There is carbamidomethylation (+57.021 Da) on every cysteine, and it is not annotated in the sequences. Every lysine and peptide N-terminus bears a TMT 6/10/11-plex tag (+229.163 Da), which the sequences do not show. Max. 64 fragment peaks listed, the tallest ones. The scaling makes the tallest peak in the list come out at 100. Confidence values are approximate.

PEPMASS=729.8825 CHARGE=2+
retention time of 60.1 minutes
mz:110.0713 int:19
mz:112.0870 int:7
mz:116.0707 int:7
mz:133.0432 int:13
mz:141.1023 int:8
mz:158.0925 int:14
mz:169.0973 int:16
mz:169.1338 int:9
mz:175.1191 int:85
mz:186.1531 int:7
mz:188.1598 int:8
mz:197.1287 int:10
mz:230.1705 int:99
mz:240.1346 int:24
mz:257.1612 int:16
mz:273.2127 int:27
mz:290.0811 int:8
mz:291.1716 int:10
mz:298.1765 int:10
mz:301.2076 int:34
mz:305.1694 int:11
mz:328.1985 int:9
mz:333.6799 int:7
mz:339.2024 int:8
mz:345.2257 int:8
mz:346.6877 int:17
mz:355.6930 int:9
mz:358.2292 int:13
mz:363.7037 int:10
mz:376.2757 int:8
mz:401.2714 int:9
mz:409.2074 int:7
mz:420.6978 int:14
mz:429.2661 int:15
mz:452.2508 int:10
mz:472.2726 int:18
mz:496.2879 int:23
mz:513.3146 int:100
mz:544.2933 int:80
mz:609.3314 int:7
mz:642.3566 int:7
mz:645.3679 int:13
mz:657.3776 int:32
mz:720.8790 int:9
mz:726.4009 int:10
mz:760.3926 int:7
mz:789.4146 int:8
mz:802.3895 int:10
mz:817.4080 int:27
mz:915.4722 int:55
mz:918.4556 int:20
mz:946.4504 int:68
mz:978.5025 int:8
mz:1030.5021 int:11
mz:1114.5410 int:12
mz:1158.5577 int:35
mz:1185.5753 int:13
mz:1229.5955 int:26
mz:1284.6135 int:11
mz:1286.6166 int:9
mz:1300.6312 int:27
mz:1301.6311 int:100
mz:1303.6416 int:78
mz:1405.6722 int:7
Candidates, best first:
  AGADLCEPAAVR | 0.99
Modified residues: only the fixed ones
Molecular formula: C58[13C]4H104N17[15N]O20S
Precursor error: +0.3 ppm
Matched intensity: 65%
Cleavages seen: 10 of 11
Observed mass: 1457.750 Da
Residues whose order the peaks leave open: P8-A9
Fragment annotation: 513.3146 y_5, 230.1705 tag ion, 175.1191 y_1, 544.2933 b_4, 946.4504 b_7, 915.4722 y_8, 1158.5577 y_11, 301.2076 b_1, 657.3776 b_5, 817.4080 b_6, 273.2127 a_1, 240.1346 internal-PAA, 496.2879 y_5-NH3, 918.4556 a_7, 257.1612 y_2-NH3, 169.0973 internal-PA, 429.2661 b_3, 158.0925 y_1-NH3, 1185.5753 b_10, 358.2292 b_2, 133.0432 imm C(cam), 1114.5410 b_9, 1030.5021 y_9, 802.3895 y_7, 328.1985 y_3-NH3, 401.2714 a_3, 720.8790 prec-H2O++, 290.0811 internal-CE, 141.1023 internal-PA-CO, 339.2024 internal-PAAV, 789.4146 a_6, 345.2257 y_3, 112.0870 imm R-NH3, 642.3566 y_6
Probably co-isolated: GGQHTAPSNEAFDASLQAR/3 at m/z 729.36, with 472.2726 b_3, 609.3314 b_4, 645.3679 y_6, 760.3926 y_7, 978.5025 y_9, 1405.6722 y_13

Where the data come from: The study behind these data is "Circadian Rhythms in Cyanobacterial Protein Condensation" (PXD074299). This sample is of Synechococcus elongatus PCC 7942 = FACHB-805 origin. Sample details: strain: PCC 7942; time: dawn; extract: soluble supernatant fraction. Protein digestion was performed with trypsin. Note that the data were acquired on Orbitrap Fusion Lumos with HCD fragmentation.